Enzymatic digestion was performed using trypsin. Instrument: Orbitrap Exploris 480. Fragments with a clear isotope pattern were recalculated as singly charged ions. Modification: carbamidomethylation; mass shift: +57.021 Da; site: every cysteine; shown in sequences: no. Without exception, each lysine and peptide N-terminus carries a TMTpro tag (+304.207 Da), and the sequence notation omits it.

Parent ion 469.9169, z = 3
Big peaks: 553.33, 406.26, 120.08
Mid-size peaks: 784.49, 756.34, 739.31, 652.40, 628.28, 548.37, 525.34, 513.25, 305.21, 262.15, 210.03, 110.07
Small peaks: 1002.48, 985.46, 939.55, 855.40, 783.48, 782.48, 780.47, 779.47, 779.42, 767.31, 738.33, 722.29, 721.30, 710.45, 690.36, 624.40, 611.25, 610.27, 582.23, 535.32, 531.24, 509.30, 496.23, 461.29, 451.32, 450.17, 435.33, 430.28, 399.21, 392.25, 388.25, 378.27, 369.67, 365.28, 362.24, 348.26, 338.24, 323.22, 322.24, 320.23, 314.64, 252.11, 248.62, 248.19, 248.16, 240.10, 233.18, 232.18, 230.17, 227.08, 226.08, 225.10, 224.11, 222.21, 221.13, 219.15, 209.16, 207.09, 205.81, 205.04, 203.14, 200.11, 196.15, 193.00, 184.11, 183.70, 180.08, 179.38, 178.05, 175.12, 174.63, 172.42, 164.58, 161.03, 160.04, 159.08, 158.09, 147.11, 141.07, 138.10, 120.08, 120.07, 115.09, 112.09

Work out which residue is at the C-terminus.
Arginine (R).

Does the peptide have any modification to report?
No, nothing to report.

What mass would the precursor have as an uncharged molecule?
1406.729 Da, from (m/z − 1.00728) × 3.

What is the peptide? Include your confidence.
TFVQDNHSR (prob. 99%)

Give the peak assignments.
{"H immonium": 110.07, "R-17 immonium": 112.09, "F immonium": 120.08, "y1-17": 158.09, "y1": 175.12, "y3^2": 200.11, "internal HS-18": 207.09, "internal NH-28": 224.11, "internal HS": 225.10, "y4-17^2": 248.62, "internal NH": 252.11, "y2": 262.15, "tag ion": 305.21, "y5^2": 314.64, "y6-18^2": 369.67, "a1": 378.27, "y3": 399.21, "b1": 406.26, "y4-17": 496.23, "y4": 513.25, "a2": 525.34, "b2-18": 535.32, "b2": 553.33, "y5-18": 610.27, "y5-17": 611.25, "a3": 624.40, "y5": 628.28, "b3": 652.40, "y6-18": 738.33, "y6-17": 739.31, "y6": 756.34, "y7": 855.40, "y8-17": 985.46, "y8": 1002.48}

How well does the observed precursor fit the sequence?
From the calculated m/z, 469.9148, an error of +4.4 ppm follows.

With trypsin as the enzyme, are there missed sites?
None were missed.

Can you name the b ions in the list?
b1, b2 and b3.